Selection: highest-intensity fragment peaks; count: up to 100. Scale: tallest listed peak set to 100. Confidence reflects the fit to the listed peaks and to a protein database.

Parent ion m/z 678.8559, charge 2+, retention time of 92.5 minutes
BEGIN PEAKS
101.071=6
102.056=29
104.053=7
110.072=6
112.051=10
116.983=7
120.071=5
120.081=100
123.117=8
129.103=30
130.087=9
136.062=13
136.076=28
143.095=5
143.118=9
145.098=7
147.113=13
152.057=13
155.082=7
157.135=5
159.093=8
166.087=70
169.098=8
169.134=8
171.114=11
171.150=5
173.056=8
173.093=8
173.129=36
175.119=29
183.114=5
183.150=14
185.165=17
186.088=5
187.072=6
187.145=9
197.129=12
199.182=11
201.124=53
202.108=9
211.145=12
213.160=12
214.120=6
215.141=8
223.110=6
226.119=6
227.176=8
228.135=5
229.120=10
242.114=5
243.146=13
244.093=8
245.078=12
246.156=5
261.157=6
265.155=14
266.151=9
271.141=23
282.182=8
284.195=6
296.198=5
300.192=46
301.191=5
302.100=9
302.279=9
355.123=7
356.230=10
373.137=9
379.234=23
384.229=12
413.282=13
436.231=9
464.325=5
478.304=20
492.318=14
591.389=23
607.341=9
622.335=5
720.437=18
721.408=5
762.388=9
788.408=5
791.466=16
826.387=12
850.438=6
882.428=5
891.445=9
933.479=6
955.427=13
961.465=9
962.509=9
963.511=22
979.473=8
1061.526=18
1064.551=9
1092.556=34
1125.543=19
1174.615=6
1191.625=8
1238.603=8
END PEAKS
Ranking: {"LPPALVEAGDEVF": "99%"}
Formula: C63H97N13O20
Theoretical neutral mass: 1355.6973 Da
Error: -0.0 ppm
Intensity explained: 36%
Observed mass: 1355.697 Da
Order not fixed by the main ion series: L1-P2, P3-A4, G9-D10
What each peak is: {"imm. F": 120.081, "y1": 166.087, "b11": 1092.556, "imm. E": 102.056, "b4": 379.234, "b6": 591.389, "b10": 963.511, "PPALV internal": 478.304, "b7": 720.437, "b8": 791.466, "y2": 265.155, "a2": 183.150, "b5": 492.318, "b2": 211.145, "PPA internal": 266.151, "GDE internal": 302.100, "PPALVE internal": 607.341, "EAGD internal": 373.137, "PAL internal": 282.182, "AGD internal": 244.093, "b12": 1191.625, "ALV internal": 284.195, "a5": 464.325}

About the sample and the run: This one is from Ectocarpus siliculosus. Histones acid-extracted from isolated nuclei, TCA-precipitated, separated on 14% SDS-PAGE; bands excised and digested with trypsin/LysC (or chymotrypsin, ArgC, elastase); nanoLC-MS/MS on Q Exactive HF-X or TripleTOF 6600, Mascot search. Sample conditions: strain: Ec32; material: histones from isolated nuclei; extract: acid-extracted histones, SDS-PAGE gel band, protease digest. The protease here was trypsin. Measured on Q Exactive HF-X (HCD).